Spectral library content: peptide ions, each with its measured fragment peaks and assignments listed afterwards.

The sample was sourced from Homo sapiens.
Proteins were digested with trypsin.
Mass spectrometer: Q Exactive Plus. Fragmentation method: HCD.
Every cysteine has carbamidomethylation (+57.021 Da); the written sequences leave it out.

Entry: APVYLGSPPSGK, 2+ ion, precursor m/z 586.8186
productMz=100.608, relInt=27; productMz=101.071, relInt=74; productMz=102.055, relInt=40
productMz=110.072, relInt=168; productMz=116.071, relInt=123; productMz=120.081, relInt=177
productMz=129.102, relInt=185, ann=y(1)-18; productMz=130.086, relInt=77, ann=y(1)-17; productMz=136.076, relInt=319, ann=immonium Y
productMz=141.102, relInt=368, ann=a(2); productMz=143.081, relInt=86; productMz=147.113, relInt=149, ann=y(1)
productMz=161.092, relInt=81; productMz=169.097, relInt=615, ann=b(2); productMz=169.133, relInt=684, ann=PV-28 internal
productMz=175.119, relInt=163; productMz=183.149, relInt=31; productMz=186.124, relInt=49, ann=y(2)-18
productMz=189.087, relInt=66; productMz=197.128, relInt=439, ann=PV internal; productMz=204.134, relInt=45, ann=y(2)
productMz=211.144, relInt=35; productMz=212.104, relInt=25; productMz=214.118, relInt=31
productMz=215.139, relInt=27; productMz=216.098, relInt=27; productMz=225.098, relInt=76
productMz=227.102, relInt=31; productMz=235.144, relInt=68, ann=VY-28 internal; productMz=237.122, relInt=53
productMz=240.135, relInt=24, ann=LGS-18 internal; productMz=240.171, relInt=50, ann=a(3); productMz=242.113, relInt=28, ann=GSP internal
productMz=242.149, relInt=30; productMz=247.107, relInt=50; productMz=249.160, relInt=61, ann=YL-28 internal
productMz=250.155, relInt=75, ann=b(3)-18; productMz=258.145, relInt=33, ann=LGS internal; productMz=263.138, relInt=43, ann=VY internal
productMz=265.118, relInt=39; productMz=268.165, relInt=274, ann=b(3); productMz=277.154, relInt=36, ann=YL internal
productMz=282.143, relInt=35, ann=SPP internal; productMz=282.179, relInt=26; productMz=283.144, relInt=63
productMz=290.146, relInt=64; productMz=291.164, relInt=33, ann=y(3); productMz=311.171, relInt=143
productMz=341.144, relInt=74; productMz=342.111, relInt=42; productMz=357.175, relInt=121
productMz=360.190, relInt=205, ann=PVY internal; productMz=362.205, relInt=61; productMz=382.243, relInt=35
productMz=388.218, relInt=103, ann=y(4); productMz=403.235, relInt=135, ann=a(4); productMz=404.187, relInt=40
productMz=410.240, relInt=52; productMz=431.229, relInt=157, ann=b(4); productMz=440.213, relInt=33
productMz=445.278, relInt=36; productMz=453.703, relInt=32; productMz=467.260, relInt=91, ann=y(5)-18
productMz=473.278, relInt=72, ann=PVYL internal; productMz=485.271, relInt=999, ann=y(5); productMz=486.741, relInt=30
productMz=491.790, relInt=54; productMz=492.292, relInt=238; productMz=504.278, relInt=27
productMz=516.317, relInt=53, ann=a(5); productMz=517.270, relInt=58; productMz=518.273, relInt=63
productMz=544.308, relInt=41, ann=b(5); productMz=551.300, relInt=89, ann=y(11)^2+; productMz=572.344, relInt=142
productMz=573.344, relInt=242; productMz=611.316, relInt=70, ann=y(7)-18; productMz=629.325, relInt=531, ann=y(7)
productMz=664.339, relInt=37; productMz=665.339, relInt=47; productMz=666.342, relInt=52
productMz=672.409, relInt=38; productMz=724.392, relInt=39, ann=y(8)-18; productMz=742.409, relInt=433, ann=y(8)
productMz=751.387, relInt=32; productMz=759.364, relInt=29; productMz=785.449, relInt=45
productMz=786.452, relInt=163; productMz=787.456, relInt=210; productMz=788.446, relInt=36
productMz=794.393, relInt=34; productMz=861.424, relInt=32; productMz=885.522, relInt=42
productMz=886.526, relInt=88; productMz=887.463, relInt=61, ann=y(9)-18; productMz=905.471, relInt=514, ann=y(9)
productMz=907.460, relInt=46; productMz=983.576, relInt=120; productMz=1004.541, relInt=194, ann=y(10)
productMz=1005.557, relInt=59
Chance of being right: 99%

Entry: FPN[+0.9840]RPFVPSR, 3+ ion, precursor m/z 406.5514
productMz=102.055, relInt=35; productMz=107.716, relInt=33; productMz=110.072, relInt=173
productMz=112.087, relInt=32, ann=immonium R-17; productMz=119.093, relInt=30; productMz=120.081, relInt=999, ann=immonium F
productMz=126.657, relInt=32; productMz=129.102, relInt=168; productMz=130.086, relInt=121
productMz=136.076, relInt=141; productMz=143.119, relInt=49; productMz=147.113, relInt=226
productMz=151.775, relInt=32; productMz=175.119, relInt=182, ann=y(1); productMz=180.106, relInt=47, ann=y(3)^2+
productMz=183.149, relInt=70; productMz=187.144, relInt=127; productMz=213.087, relInt=37, ann=PN[+0.9840] internal
productMz=233.163, relInt=51; productMz=235.365, relInt=37; productMz=237.124, relInt=68
productMz=245.127, relInt=46, ann=b(2); productMz=253.129, relInt=134; productMz=291.283, relInt=31
productMz=294.181, relInt=34; productMz=357.232, relInt=278; productMz=357.529, relInt=38, ann=y(9)^3+
productMz=359.202, relInt=173, ann=y(3); productMz=429.750, relInt=170, ann=y(7)^2+; productMz=487.264, relInt=164, ann=y(8)^2+
productMz=503.323, relInt=41; productMz=527.280, relInt=44, ann=y(9)-17^2+; productMz=535.301, relInt=36
productMz=535.790, relInt=475, ann=y(9)^2+; productMz=584.327, relInt=41; productMz=598.370, relInt=147
productMz=613.309, relInt=37, ann=b(5); productMz=616.399, relInt=67; productMz=639.243, relInt=43
productMz=698.356, relInt=72; productMz=702.387, relInt=132, ann=y(6); productMz=713.458, relInt=44
Chance of being right: 99%

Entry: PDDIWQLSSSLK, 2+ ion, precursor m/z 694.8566
productMz=101.071, relInt=216, ann=immonium Q; productMz=102.055, relInt=253; productMz=104.053, relInt=66
productMz=110.072, relInt=988; productMz=120.081, relInt=771; productMz=129.066, relInt=66
productMz=129.102, relInt=535, ann=y(1)-18; productMz=130.065, relInt=80; productMz=130.086, relInt=117, ann=y(1)-17
productMz=133.043, relInt=108; productMz=136.076, relInt=534; productMz=141.102, relInt=95
productMz=147.113, relInt=395, ann=y(1); productMz=155.081, relInt=64; productMz=159.092, relInt=287, ann=immonium W
productMz=159.113, relInt=71; productMz=166.061, relInt=66; productMz=167.118, relInt=82
productMz=169.097, relInt=94; productMz=169.133, relInt=69; productMz=171.112, relInt=75
productMz=173.092, relInt=59; productMz=173.127, relInt=60; productMz=175.119, relInt=394
productMz=183.148, relInt=59; productMz=185.092, relInt=120, ann=a(2); productMz=185.127, relInt=63
productMz=189.087, relInt=55; productMz=199.180, relInt=93; productMz=200.102, relInt=65
productMz=201.123, relInt=136; productMz=212.102, relInt=61; productMz=213.087, relInt=107, ann=b(2)
productMz=213.159, relInt=79; productMz=215.138, relInt=62; productMz=217.082, relInt=84
productMz=226.154, relInt=137; productMz=228.133, relInt=66; productMz=233.132, relInt=91
productMz=244.093, relInt=61; productMz=244.165, relInt=222; productMz=248.159, relInt=122
productMz=260.196, relInt=64, ann=y(2); productMz=272.172, relInt=74; productMz=287.153, relInt=63
productMz=288.202, relInt=101; productMz=314.172, relInt=65; productMz=322.151, relInt=71
productMz=328.114, relInt=999, ann=b(3); productMz=368.864, relInt=74; productMz=397.714, relInt=61
productMz=413.201, relInt=383, ann=a(4); productMz=428.228, relInt=72, ann=IWQ internal; productMz=434.257, relInt=83, ann=y(4)
productMz=441.196, relInt=108, ann=b(4); productMz=451.190, relInt=62; productMz=474.255, relInt=270
productMz=504.275, relInt=87; productMz=521.292, relInt=121, ann=y(5); productMz=529.220, relInt=91
productMz=557.378, relInt=73; productMz=593.307, relInt=89; productMz=595.351, relInt=94
productMz=634.372, relInt=312, ann=y(6); productMz=636.319, relInt=73; productMz=745.404, relInt=101, ann=y(7)-17
productMz=762.437, relInt=111, ann=y(7); productMz=802.431, relInt=220; productMz=809.442, relInt=76
productMz=829.421, relInt=284; productMz=903.047, relInt=60; productMz=925.465, relInt=67
productMz=927.477, relInt=80; productMz=930.507, relInt=66, ann=y(8)-18; productMz=937.416, relInt=86
productMz=942.498, relInt=229; productMz=944.503, relInt=109; productMz=945.515, relInt=240
productMz=946.517, relInt=338; productMz=948.514, relInt=521, ann=y(8); productMz=976.097, relInt=80
productMz=1001.533, relInt=88; productMz=1022.048, relInt=71; productMz=1024.537, relInt=93
productMz=1026.533, relInt=90; productMz=1056.587, relInt=92; productMz=1066.473, relInt=77
productMz=1075.595, relInt=68; productMz=1138.621, relInt=98; productMz=1176.614, relInt=87, ann=y(10)
productMz=1291.646, relInt=84, ann=y(11)
Chance of being right: 99%

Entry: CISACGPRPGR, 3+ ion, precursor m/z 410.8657
productMz=101.071, relInt=18; productMz=102.055, relInt=68; productMz=110.072, relInt=165
productMz=112.087, relInt=28, ann=immonium R-17; productMz=113.072, relInt=13; productMz=115.087, relInt=22
productMz=116.017, relInt=23; productMz=116.071, relInt=13; productMz=120.081, relInt=23
productMz=126.092, relInt=13; productMz=129.066, relInt=58; productMz=129.102, relInt=159
productMz=130.065, relInt=45; productMz=130.086, relInt=51; productMz=131.082, relInt=68, ann=SA-28 internal
productMz=132.082, relInt=18; productMz=133.043, relInt=165, ann=a(1); productMz=136.076, relInt=65
productMz=141.067, relInt=15, ann=SA-18 internal; productMz=142.504, relInt=12; productMz=143.118, relInt=50
productMz=144.012, relInt=17; productMz=145.097, relInt=20; productMz=147.113, relInt=94
productMz=155.082, relInt=14, ann=GP internal; productMz=155.117, relInt=48; productMz=157.109, relInt=13, ann=y(1)-18
productMz=158.093, relInt=14, ann=y(1)-17; productMz=159.076, relInt=61, ann=SA internal; productMz=159.092, relInt=84
productMz=161.038, relInt=79; productMz=170.060, relInt=17; productMz=171.149, relInt=70
productMz=172.107, relInt=14; productMz=173.092, relInt=19; productMz=175.119, relInt=170, ann=y(1)
productMz=181.110, relInt=12; productMz=183.112, relInt=16, ann=IS-18 internal; productMz=187.146, relInt=12
productMz=201.106, relInt=40; productMz=201.123, relInt=46, ann=IS internal; productMz=228.116, relInt=22
productMz=229.100, relInt=87; productMz=232.140, relInt=44, ann=y(2); productMz=246.127, relInt=417, ann=a(2)
productMz=249.096, relInt=15; productMz=265.141, relInt=29; productMz=272.174, relInt=48
productMz=274.122, relInt=14, ann=b(2); productMz=299.649, relInt=14; productMz=308.656, relInt=54
productMz=312.175, relInt=21; productMz=319.108, relInt=15, ann=SAC internal; productMz=320.188, relInt=25, ann=y(6)^2+
productMz=329.193, relInt=50, ann=y(3); productMz=331.678, relInt=94; productMz=332.394, relInt=11
productMz=338.656, relInt=15; productMz=345.185, relInt=17; productMz=374.174, relInt=15
productMz=387.714, relInt=24; productMz=391.690, relInt=19, ann=y(7)-17^2+; productMz=393.687, relInt=19
productMz=400.202, relInt=74, ann=y(7)^2+; productMz=401.708, relInt=16; productMz=402.691, relInt=78
productMz=404.860, relInt=25, ann=prec-18^3+; productMz=418.216, relInt=13; productMz=435.722, relInt=79, ann=y(8)^2+
productMz=440.237, relInt=13; productMz=458.203, relInt=16; productMz=468.245, relInt=20
productMz=479.238, relInt=999, ann=y(9)^2+; productMz=486.249, relInt=29; productMz=516.731, relInt=14
productMz=520.278, relInt=17; productMz=534.251, relInt=17; productMz=535.779, relInt=107, ann=y(10)^2+
productMz=558.319, relInt=21; productMz=562.272, relInt=46; productMz=565.302, relInt=90
productMz=622.341, relInt=45, ann=y(6)-17; productMz=633.357, relInt=16; productMz=648.336, relInt=16
productMz=662.348, relInt=55; productMz=667.317, relInt=47; productMz=782.372, relInt=24, ann=y(7)-17
productMz=801.373, relInt=16; productMz=1203.381, relInt=15
Chance of being right: 99%